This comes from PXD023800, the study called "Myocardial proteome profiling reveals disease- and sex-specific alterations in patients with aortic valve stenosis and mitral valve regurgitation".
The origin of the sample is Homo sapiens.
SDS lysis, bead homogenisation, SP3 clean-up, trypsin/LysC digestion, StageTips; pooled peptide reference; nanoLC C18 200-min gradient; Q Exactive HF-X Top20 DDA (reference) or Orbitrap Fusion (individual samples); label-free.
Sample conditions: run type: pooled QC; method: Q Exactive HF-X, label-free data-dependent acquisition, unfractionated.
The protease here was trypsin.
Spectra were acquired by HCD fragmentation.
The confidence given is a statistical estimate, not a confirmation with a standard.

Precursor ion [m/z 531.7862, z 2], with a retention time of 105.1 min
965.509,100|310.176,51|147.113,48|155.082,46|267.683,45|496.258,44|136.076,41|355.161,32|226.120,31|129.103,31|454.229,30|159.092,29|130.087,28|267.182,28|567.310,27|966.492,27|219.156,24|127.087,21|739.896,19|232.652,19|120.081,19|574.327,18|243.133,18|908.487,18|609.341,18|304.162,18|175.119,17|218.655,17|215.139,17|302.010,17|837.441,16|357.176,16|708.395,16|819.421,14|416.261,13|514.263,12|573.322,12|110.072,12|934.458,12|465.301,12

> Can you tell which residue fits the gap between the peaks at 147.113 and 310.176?
A residue mass of 163.063, that of tyrosine (Y), matches the observed gap of 163.063.

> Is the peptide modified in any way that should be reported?
No, none.

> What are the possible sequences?
- PGAEVIWYK | 99%

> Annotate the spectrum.
965.509 (y8), 310.176 (y2), 147.113 (y1), 155.082 (b2), 496.258 (y3), 136.076 (immonium Y), 355.161 (b4), 226.120 (b3), 129.103 (y1-H2O), 454.229 (b5), 159.092 (immonium W), 130.087 (y1-NH3), 567.310 (b6), 127.087 (a2), 908.487 (y7), 609.341 (y4), 837.441 (y6), 357.176 (int GAEV)

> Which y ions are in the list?
y1, y2, y3, y4, y6, y7 and y8.